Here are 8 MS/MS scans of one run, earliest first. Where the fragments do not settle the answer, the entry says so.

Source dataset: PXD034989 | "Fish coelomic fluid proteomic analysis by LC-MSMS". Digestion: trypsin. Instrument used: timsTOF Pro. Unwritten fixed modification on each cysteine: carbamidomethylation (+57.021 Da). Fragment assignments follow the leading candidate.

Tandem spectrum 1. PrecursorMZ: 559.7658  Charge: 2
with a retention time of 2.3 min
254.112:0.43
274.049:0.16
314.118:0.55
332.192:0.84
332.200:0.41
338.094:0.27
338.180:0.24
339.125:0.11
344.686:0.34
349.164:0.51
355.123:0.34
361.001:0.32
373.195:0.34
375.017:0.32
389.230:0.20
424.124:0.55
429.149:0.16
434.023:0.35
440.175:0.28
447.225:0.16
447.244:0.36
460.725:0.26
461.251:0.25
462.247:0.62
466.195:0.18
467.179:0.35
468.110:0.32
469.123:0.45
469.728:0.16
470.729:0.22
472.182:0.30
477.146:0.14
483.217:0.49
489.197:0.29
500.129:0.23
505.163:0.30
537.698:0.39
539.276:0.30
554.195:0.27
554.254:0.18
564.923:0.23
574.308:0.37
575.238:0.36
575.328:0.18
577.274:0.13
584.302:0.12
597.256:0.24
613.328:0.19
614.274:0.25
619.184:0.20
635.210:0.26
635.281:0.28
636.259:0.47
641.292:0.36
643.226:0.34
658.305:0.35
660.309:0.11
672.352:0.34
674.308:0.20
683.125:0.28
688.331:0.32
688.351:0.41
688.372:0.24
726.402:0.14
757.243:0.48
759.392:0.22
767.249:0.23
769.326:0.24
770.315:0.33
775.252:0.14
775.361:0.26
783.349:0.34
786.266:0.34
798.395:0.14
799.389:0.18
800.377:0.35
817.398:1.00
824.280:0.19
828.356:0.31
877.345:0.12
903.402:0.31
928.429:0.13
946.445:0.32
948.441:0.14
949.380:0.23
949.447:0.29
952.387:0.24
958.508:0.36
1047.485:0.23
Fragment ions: y3 +NAK 332.192, y5 +LE 574.308, y6 +N 688.372, y6++ 344.686, y7 +E 817.398, y8 +E 946.445, y9 +T 1047.485, b6 658.305, y7-H2O 799.389, y7-NH3 800.377, y8-H2O 928.429, b7-H2O 769.326, b7-NH3 770.315
First choice: ATEENLENAK (fairly high)
Calculated mass: 1117.5251 Da | Neutral mass: 1117.517 Da

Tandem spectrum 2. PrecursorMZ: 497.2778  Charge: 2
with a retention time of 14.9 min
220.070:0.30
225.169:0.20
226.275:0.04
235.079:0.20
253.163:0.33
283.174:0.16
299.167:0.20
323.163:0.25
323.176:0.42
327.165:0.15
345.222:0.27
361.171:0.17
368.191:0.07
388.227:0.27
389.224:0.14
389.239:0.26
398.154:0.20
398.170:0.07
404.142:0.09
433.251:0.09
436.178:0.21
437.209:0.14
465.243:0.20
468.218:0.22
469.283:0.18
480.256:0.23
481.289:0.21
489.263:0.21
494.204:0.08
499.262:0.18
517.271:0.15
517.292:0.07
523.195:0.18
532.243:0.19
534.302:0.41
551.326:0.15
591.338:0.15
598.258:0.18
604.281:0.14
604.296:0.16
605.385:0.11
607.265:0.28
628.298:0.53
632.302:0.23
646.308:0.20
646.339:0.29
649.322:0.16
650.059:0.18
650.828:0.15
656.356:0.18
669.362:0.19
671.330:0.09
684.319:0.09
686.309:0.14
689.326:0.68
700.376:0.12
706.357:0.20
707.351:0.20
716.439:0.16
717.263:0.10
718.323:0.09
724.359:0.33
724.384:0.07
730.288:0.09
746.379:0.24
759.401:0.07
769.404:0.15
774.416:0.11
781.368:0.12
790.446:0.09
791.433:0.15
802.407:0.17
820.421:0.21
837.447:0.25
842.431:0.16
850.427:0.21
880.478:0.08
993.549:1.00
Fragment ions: y3 +GLR 345.222, y6 +YTD 724.359, y7 +I 837.447, b3 +RIY 433.251, b4 +T 534.302, b5 +D 649.322, b6 +G 706.357, y7-NH3 820.421, b2-NH3 253.163, b4-NH3 517.271, b5-NH3 632.302, b6-NH3 689.326, b7-NH3 802.407, precursor 993.549
First choice: RIYTDGLR (medium)
Neutral mass: 992.541 Da

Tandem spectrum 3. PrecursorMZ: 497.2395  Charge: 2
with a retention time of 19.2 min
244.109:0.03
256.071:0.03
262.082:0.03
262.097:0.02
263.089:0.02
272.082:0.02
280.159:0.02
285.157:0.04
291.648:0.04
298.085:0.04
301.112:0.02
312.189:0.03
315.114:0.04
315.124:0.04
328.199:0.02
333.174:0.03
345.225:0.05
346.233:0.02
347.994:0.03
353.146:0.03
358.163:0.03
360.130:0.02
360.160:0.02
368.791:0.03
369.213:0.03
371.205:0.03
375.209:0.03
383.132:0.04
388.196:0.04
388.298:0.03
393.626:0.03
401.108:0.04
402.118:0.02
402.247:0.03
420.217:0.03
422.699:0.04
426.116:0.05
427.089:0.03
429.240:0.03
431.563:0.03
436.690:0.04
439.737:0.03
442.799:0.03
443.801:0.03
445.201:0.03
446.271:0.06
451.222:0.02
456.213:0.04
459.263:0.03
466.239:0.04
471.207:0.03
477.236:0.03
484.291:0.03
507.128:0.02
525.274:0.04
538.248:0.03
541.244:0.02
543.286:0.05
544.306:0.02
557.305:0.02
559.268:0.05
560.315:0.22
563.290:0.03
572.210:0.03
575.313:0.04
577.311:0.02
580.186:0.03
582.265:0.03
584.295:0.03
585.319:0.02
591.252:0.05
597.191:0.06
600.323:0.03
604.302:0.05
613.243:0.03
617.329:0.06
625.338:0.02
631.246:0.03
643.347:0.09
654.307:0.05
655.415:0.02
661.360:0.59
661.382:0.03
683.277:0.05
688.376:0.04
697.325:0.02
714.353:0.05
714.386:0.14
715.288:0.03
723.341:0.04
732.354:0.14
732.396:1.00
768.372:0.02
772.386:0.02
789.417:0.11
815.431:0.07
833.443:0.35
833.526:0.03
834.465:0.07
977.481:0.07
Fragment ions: y3 +LGR 345.225, y4 +T 446.271, y5 +N 560.315, y6 +T 661.360, y7 +A 732.396, y8 +T 833.443, b2 +CT 262.082, y3-NH3 328.199, y4-NH3 429.240, y5-NH3 543.286, y6-H2O 643.347, y7-H2O 714.386, y8-H2O 815.431, b3-H2O 315.114, b6-H2O 631.246
First choice: CTATNTLGR (fairly high)
Calculated mass: 992.4709 Da | Neutral mass: 992.464 Da

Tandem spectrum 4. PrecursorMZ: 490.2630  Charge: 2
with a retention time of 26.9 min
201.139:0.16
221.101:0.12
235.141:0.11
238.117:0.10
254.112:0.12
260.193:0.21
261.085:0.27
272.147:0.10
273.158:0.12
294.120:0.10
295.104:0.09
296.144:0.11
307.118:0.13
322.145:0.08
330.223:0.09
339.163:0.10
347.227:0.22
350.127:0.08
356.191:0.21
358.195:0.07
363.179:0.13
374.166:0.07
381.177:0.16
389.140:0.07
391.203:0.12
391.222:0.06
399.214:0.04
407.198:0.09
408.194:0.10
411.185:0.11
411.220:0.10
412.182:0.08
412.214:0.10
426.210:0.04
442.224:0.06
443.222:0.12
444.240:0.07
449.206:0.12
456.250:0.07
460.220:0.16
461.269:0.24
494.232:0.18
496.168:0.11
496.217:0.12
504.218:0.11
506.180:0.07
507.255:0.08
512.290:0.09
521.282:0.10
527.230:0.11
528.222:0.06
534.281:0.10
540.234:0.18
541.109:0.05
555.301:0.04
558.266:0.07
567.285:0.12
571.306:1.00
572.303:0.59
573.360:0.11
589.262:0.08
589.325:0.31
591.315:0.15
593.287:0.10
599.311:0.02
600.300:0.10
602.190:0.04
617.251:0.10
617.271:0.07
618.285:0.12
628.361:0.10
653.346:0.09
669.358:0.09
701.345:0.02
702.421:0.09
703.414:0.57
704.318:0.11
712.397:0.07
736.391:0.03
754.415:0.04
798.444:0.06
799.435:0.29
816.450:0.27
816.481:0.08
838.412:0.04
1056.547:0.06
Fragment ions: y2 +LK 260.193, y3 +S 347.227, y4 +N 461.269, y5 +Q 589.325, y6 +L 702.421, y7 +N 816.450, y4-NH3 444.240, y5-H2O 571.306, y5-NH3 572.303, y7-H2O 798.444, y7-NH3 799.435, b2-NH3 261.085, b3-NH3 374.166, internal-NLQ 356.191, internal-LQNS 443.222
First choice: YNLQNSLK (high)
Calculated mass: 978.5134 Da | Neutral mass: 978.511 Da

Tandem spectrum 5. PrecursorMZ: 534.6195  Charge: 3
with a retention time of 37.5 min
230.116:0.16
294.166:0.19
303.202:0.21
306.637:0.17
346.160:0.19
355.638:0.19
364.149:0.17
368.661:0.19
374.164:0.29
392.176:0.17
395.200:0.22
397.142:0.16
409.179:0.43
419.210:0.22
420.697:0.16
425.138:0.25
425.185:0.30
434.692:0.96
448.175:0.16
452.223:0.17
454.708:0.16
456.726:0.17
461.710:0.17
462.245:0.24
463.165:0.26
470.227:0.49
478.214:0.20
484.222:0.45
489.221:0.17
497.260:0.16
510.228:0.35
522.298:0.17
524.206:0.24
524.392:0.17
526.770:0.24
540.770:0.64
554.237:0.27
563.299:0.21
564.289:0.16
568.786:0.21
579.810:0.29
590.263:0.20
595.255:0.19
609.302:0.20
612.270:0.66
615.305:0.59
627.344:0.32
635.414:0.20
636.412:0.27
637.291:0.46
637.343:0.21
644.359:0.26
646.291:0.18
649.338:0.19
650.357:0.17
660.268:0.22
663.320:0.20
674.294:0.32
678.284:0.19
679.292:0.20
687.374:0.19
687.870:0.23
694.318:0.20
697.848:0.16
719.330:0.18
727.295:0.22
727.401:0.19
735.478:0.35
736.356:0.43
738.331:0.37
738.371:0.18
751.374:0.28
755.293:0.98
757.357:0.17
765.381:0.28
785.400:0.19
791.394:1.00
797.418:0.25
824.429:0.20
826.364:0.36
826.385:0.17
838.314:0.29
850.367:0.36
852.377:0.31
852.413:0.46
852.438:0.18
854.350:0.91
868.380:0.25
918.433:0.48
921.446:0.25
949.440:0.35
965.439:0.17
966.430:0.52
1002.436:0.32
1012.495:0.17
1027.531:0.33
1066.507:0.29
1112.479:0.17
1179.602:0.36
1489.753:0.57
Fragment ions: none made
First choice: no peptide assigned
Neutral mass: 1600.837 Da

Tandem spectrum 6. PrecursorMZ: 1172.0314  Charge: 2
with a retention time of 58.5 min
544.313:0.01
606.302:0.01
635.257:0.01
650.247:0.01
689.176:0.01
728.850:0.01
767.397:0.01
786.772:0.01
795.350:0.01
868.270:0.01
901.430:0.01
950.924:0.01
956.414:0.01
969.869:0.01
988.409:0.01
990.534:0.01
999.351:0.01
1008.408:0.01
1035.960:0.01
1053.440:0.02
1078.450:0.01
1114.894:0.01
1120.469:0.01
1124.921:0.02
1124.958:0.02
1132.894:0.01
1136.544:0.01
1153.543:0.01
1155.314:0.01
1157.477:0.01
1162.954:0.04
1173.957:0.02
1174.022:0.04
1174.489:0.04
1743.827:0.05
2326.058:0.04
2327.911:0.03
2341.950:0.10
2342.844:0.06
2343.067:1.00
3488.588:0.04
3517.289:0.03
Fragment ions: y16 1743.827, y10-NH3 1120.469, precursor 2343.067
First choice: NELGEGPPSEPVTFNTESADPR (low); PAGSECVIWCHVRRNWCR (very low)
Different peptides fit this precursor.
Neutral mass: 2342.048 Da

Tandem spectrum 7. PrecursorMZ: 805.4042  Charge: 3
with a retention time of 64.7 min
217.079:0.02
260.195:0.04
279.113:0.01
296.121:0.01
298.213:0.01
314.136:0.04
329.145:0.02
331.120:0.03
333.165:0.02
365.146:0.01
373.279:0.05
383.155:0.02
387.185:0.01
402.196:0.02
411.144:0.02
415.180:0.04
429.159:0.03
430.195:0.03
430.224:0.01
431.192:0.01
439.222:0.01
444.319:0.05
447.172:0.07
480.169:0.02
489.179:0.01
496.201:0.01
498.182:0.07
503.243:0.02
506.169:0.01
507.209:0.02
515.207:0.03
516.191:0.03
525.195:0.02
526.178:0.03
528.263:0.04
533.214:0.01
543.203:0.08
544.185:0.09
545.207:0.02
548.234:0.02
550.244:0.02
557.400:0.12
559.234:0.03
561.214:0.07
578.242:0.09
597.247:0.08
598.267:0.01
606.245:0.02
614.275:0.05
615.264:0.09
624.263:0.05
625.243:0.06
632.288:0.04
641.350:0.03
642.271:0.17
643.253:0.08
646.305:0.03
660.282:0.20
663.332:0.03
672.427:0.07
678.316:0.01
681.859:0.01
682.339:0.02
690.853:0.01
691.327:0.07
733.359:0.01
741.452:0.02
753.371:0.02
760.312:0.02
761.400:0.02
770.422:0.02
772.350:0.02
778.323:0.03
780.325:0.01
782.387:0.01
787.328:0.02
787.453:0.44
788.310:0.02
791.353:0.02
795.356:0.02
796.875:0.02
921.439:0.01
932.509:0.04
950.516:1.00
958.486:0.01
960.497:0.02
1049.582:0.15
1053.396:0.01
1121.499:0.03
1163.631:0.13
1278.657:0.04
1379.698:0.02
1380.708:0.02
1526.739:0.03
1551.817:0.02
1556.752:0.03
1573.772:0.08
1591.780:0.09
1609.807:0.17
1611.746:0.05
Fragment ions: y2 +LK 260.195, y3 +L 373.279, y4 +A 444.319, y5 +I 557.400, y6 +D 672.427, y11 1278.657, y13++ +KD 761.400, b8 780.325, b12++ 642.271, y7-H2O 741.452
First choice: SGATYDANIKDM[Oxidation]DEKSDIALLK (medium)
Neutral mass: 2413.191 Da

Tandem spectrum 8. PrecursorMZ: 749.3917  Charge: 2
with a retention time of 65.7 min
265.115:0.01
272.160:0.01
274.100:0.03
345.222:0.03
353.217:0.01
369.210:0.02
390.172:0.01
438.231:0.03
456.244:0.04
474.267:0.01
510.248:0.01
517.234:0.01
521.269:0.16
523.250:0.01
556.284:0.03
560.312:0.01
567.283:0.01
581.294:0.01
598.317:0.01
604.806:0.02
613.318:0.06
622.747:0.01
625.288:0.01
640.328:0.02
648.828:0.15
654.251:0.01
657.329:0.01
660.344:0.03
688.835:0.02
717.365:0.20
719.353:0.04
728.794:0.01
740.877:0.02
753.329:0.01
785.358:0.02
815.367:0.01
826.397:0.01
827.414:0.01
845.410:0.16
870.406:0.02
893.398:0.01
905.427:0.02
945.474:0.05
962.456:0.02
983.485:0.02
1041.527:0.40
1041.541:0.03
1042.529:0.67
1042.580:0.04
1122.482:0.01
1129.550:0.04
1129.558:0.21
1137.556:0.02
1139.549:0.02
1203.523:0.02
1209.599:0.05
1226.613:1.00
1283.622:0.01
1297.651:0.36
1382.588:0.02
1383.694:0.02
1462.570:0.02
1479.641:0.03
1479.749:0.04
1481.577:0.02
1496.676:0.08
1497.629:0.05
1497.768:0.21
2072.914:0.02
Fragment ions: y3 +GIR 345.222, y4 +E 474.267, y5 +W 660.344, y6 +G 717.365, y7 +Q 845.410, y9 +PV 1041.541, y9++ 521.269, y11++ +PS 613.318, y12++ +A 648.828, y13 +S 1383.694, b3 +LSA 272.160, b4 +P 369.210, b5 +S 456.244, b12 1209.599, y7-H2O 827.414, y10-NH3++ 556.284, y11-NH3++ 604.806, y12-NH3++ 640.328, b5-H2O 438.231
First choice: LSAPSPVQGWEGIR at M+1 (fairly high)
Calculated mass: 1495.7783 Da | Neutral mass: 1496.769 Da (M+1 peak)